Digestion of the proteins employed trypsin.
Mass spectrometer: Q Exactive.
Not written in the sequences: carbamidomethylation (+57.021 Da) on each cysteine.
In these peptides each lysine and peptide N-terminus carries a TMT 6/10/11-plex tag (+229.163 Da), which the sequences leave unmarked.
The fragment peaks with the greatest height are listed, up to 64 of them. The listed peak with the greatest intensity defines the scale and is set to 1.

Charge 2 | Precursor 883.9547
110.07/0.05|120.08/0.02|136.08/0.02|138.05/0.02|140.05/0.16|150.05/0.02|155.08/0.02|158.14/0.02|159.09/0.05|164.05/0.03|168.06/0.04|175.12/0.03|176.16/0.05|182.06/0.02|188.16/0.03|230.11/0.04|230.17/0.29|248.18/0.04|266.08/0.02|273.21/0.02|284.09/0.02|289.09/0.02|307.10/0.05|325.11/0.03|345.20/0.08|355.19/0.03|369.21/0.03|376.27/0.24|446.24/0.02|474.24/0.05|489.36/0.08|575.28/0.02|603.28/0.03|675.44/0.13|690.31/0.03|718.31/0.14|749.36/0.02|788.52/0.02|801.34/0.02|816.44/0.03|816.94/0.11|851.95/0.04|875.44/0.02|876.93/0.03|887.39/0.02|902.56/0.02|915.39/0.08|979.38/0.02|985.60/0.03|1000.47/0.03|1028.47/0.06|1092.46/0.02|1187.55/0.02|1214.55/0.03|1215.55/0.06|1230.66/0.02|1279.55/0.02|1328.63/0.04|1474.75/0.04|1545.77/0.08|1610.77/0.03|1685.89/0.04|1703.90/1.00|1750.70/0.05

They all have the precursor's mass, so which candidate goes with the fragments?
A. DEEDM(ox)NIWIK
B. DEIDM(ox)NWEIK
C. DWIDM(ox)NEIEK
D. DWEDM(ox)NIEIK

DEEDM(ox)NIWIK, candidate A. Matched b and y ions stand at 11 for A, 4 for B, 2 for C and 3 for D.

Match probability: 0.99
Ions assigned: 159.09 imm. W; 230.17 tag ion; 345.20 b1; 376.27 y1; 446.24 a2; 474.24 b2; 489.36 y2; 575.28 a3; 603.28 b3; 675.44 y3; 690.31 a4; 718.31 b4; 788.52 y4; 801.34 b5-64; 851.95 parent-64(2+); 875.44 parent-17(2+); 902.56 y5; 915.39 b6-64; 979.38 b6; 985.60 y6-64; 1028.47 b7-64; 1092.46 b7; 1214.55 b8-64